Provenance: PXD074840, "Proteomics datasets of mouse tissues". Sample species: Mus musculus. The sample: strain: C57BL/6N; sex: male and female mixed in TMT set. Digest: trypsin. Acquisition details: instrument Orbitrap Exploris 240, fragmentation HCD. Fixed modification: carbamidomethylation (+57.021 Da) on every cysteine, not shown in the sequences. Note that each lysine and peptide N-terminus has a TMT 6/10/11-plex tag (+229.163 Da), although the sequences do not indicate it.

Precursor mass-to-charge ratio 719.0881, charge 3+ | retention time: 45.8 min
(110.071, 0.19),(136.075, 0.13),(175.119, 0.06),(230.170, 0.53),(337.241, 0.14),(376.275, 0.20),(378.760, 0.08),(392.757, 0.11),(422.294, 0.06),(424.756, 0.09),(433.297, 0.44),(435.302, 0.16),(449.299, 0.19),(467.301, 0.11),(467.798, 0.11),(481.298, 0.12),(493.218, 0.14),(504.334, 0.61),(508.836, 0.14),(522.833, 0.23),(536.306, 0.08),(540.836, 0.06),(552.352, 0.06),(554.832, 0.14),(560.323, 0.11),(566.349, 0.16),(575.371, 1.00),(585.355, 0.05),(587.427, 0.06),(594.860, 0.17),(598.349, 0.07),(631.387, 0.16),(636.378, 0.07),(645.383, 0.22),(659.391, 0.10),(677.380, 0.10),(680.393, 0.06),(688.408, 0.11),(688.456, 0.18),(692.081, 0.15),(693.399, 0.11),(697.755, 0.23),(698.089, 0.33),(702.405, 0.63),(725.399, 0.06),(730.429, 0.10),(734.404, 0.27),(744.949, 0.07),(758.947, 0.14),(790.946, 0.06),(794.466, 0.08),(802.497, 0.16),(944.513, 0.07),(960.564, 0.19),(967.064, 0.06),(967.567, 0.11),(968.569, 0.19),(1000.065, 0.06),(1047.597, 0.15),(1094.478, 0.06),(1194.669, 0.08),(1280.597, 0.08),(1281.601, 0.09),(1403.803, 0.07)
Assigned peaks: 376.275: y1 +K | 433.297: y2 +G | 504.334: y3 +A | 575.371: y4 +A | 688.456: y5 +I | 802.497: y6 +N | 960.564: y8 +GT | 1047.597: y9 +S | 1194.669: y10 +F | 587.427: b1 +K | 424.756: b3²⁺ +NM[Oxidation] | 481.298: b4²⁺ +L | 554.832: b5²⁺ +F | 598.349: b6²⁺ +S | 677.380: b8²⁺ +GT | 734.404: b9²⁺ +N | 790.946: b10²⁺ +I | 1403.803: b9-CH4SO | 725.399: b9-H2O²⁺ | 697.755: p-CH4SO³⁺ | 230.170: tag ion | 698.089: p-CH4SO³⁺ iso1
Peptide call: KNM[Oxidation]LFSGTNIAAGK (confident, 99%)
Mods: oxidation on M3
Monoisotopic mass: 2154.2439 Da
Intensity explained: 49%
Backbone bonds with an ion: 11 of 13
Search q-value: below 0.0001
Precursor neutral mass: 2154.242 Da